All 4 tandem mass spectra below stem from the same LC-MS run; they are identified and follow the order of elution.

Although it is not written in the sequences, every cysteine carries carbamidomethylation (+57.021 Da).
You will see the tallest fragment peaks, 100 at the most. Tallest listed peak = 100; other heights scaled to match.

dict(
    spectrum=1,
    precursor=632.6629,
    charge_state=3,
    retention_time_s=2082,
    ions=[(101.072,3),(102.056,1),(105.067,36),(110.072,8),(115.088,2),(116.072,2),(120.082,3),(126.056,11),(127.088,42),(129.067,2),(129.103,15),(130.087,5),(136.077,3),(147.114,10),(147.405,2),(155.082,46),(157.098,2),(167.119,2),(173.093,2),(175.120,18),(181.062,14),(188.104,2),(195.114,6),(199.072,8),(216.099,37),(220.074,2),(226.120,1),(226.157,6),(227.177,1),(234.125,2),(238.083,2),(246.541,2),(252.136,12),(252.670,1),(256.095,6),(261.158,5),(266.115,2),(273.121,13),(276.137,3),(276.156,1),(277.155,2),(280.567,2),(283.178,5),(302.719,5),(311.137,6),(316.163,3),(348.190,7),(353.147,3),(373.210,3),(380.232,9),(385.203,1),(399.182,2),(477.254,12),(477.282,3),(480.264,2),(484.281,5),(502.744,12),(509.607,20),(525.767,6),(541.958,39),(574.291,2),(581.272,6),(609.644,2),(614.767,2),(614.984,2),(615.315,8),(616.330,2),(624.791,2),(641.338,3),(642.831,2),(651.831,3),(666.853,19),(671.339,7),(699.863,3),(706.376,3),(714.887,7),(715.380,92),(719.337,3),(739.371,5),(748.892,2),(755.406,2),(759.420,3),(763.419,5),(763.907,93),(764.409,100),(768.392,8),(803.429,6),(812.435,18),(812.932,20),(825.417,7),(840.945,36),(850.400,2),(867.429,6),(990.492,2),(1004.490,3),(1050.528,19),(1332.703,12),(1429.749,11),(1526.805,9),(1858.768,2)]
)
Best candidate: SQGPPPPGKPQGPPPQ[+0.9840]GGSK (0.99)
Labelled peaks: y16++ isotope 764.409 | y16++ 763.907 | y15++ 715.380 | GP internal 155.082 | GP-CO internal 127.088 | y17+++ 541.958 | b2 216.099 | y18++ 840.945 | y17++ isotope 812.932 | y11 1050.528 | y14++ 666.853 | y17++ 812.435 | y1-H2O 129.103 | b3 273.121 | y14 1332.703 | GPP internal 252.136 | y15 1429.749 | y1 147.114 | y16 1526.805 | PPGK internal 380.232 | y8 768.392 | b2-NH3 199.072 | y9 825.417 | y4 348.190 | y7 671.339 | KP internal 226.157 | PP internal 195.114 | y11++ 525.767 | y17-H2O++ 803.429 | b3-NH3 256.095 | y1-NH3 130.087 | PGK internal 283.178 | PPPGK internal 477.282 | b4-NH3 353.147 | y15-H2O++ 706.376 | imm Q 101.072 | PP-CO internal 167.119 | a2 188.104 | y6 574.291 | PQ internal 226.120

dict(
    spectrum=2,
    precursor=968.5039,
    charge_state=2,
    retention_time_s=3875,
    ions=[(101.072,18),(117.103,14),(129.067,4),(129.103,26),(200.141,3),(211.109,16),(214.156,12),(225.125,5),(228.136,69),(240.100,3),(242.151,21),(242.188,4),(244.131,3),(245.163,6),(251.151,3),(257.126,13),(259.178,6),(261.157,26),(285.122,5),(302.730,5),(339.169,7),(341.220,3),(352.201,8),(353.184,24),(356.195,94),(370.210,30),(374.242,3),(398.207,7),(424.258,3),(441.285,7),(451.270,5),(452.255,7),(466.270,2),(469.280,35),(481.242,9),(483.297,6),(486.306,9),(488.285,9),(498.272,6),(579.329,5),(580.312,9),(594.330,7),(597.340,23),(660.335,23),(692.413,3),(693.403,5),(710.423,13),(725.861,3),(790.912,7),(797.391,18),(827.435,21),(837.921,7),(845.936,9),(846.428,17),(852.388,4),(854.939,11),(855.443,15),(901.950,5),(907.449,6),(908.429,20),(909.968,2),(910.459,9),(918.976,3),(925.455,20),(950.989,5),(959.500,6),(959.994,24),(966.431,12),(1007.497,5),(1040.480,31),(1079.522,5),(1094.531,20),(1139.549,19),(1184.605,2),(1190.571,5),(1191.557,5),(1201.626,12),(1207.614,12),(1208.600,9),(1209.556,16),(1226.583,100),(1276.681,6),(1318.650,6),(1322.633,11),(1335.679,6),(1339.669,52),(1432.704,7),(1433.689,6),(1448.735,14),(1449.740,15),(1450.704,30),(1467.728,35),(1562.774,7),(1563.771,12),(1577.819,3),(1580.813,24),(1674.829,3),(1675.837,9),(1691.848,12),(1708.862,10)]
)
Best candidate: VQQLQISVDQHGDNLKN (0.99)
Labelled peaks: y11 1226.583 | b3 356.195 | b2 228.136 | y12 1339.669 | b4 469.280 | y13 1467.728 | y9 1040.480 | y13-NH3 1450.704 | QQL internal 370.210 | y2 261.157 | precursor-NH3++ 959.994 | y14 1580.813 | b5 597.340 | y6 660.335 | QL internal 242.151 | y8 925.455 | y8-NH3 908.429 | y10 1139.549 | imm Q 101.072 | y7 797.391 | y15-NH3++ 846.428 | b2-NH3 211.109 | y11-NH3 1209.556 | y15++ isotope 855.443 | b6 710.423 | QQ internal 257.126 | b14 isotope 1563.771 | y15-NH3 1691.848 | QL-CO internal 214.156 | y15++ 854.939 | y12-NH3 1322.633 | y15 1708.862 | y15-H2O++ 845.936 | b15 1675.837 | y16-NH3++ 910.459 | b5-NH3 580.312 | y4 488.285 | b4-NH3 452.255 | y14++ 790.912 | a4 441.285 | b3-NH3 339.169 | b14 1562.774 | precursor-H2O++ 959.500 | QQLQ internal 498.272 | y8-H2O 907.449 | QLQI internal 483.297 | b11 1276.681 | b6-NH3 693.403 | b4-H2O 451.270 | b5-H2O 579.329 | LK internal 242.188 | y3 374.242 | y16++ 918.976 | y13-NH3++ 725.861 | a2 200.141 | y2-NH3 244.131 | b6-H2O 692.413 | y16-H2O++ 909.968

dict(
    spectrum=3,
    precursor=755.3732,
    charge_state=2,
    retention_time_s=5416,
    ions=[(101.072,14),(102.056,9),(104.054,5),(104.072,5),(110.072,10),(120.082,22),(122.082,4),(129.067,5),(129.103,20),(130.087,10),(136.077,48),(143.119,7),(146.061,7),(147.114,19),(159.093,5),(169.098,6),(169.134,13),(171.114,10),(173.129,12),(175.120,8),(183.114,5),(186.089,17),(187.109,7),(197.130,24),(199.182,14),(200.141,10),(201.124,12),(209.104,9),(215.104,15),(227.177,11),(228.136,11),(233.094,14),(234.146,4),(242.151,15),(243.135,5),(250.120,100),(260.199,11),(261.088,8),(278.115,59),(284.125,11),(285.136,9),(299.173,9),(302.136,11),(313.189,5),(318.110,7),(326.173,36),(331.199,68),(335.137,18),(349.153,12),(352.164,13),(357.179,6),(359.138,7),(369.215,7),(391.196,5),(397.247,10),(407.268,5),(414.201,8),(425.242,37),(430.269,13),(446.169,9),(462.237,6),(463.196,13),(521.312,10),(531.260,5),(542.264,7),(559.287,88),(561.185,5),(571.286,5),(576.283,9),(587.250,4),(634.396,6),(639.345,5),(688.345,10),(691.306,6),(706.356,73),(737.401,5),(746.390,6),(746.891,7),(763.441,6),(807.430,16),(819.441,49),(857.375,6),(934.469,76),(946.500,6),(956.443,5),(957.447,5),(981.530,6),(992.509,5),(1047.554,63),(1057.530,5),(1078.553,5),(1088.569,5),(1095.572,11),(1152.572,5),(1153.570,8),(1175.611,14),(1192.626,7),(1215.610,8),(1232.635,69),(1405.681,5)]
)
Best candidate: NYGQLDIFPARDT (0.99)
Labelled peaks: a2 250.120 | y5 559.287 | y8 934.469 | y6 706.356 | y11 1232.635 | y9 1047.554 | b2 278.115 | y7 819.441 | imm Y 136.077 | imm F 120.082 | b3 335.137 | GQ internal 186.089 | QL internal 242.151 | y10 1175.611 | imm Q 101.072 | b4 463.196 | YGQ internal 349.153 | y6-H2O 688.345 | y1-H2O 102.056 | b4-NH3 446.169 | b5 576.283 | GQL internal 299.173 | b2-NH3 261.088 | GQLD internal 414.201 | y11-NH3 1215.610 | y5-NH3 542.264 | b3-NH3 318.110 | QLD internal 357.179 | b6 691.306 | y4 462.237 | PA internal 169.098 | y3 391.196

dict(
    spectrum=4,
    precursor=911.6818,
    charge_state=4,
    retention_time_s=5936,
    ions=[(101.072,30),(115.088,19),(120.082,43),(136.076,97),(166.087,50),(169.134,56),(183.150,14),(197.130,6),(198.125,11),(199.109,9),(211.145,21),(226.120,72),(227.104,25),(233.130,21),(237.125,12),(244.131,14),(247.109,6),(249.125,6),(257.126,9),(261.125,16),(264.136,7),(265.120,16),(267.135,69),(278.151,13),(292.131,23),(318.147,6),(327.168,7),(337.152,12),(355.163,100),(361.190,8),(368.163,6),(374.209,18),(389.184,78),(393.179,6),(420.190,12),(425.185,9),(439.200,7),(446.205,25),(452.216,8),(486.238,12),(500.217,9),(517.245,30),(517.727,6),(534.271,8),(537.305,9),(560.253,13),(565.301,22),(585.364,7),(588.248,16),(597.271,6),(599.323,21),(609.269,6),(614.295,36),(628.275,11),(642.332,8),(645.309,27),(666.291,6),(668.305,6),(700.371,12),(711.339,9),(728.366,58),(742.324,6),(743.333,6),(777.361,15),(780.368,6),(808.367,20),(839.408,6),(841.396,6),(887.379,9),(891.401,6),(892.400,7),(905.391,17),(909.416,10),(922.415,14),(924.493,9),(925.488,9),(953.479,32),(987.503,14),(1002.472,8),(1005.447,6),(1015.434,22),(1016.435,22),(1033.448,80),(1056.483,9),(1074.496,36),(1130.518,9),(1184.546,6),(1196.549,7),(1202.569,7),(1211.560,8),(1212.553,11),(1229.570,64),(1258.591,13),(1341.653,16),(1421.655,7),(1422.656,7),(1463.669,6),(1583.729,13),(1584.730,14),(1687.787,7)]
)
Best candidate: FGYGYGPYQPVPEQPLYPQPYQPQYQQYTF (0.90)
Labelled peaks: PEQ internal 355.163 | imm Y 136.076 | b9 1033.448 | PYQ internal 389.184 | y2 267.135 | b11 1229.570 | PEQPLY internal 728.366 | y1 166.087 | imm F 120.082 | y8 1074.496 | PQPYQ internal 614.295 | QPYQ internal 517.245 | imm Q 101.072 | GPYQ internal 446.205 | PEQPL internal 565.301 | b9-H2O isotope 1016.435 | b9-H2O 1015.434 | PLYPQ internal 599.323 | PQYQQY internal 808.367 | PLY internal 374.209 | b8 905.391 | b5 588.248 | PYQPQY internal 777.361 | b14 isotope 1584.730 | a5 560.253 | b14 1583.729 | QYQ internal 420.190 | PEQ-H2O internal 337.152 | PYQP internal 486.238 | b11-NH3 1212.553 | b4 425.185 | b8-H2O 887.379 | y8-H2O 1056.483 | PEQP internal 452.216 | b11-H2O 1211.560 | y13 1687.787 | y5-H2O 668.305 | a9 1005.447 | y2-H2O 249.125 | YGP internal 318.147 | y9-H2O 1184.546 | b3 368.163 | b7 742.324 | QYT internal 393.179

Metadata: This one is from Homo sapiens. Fragmented using HCD.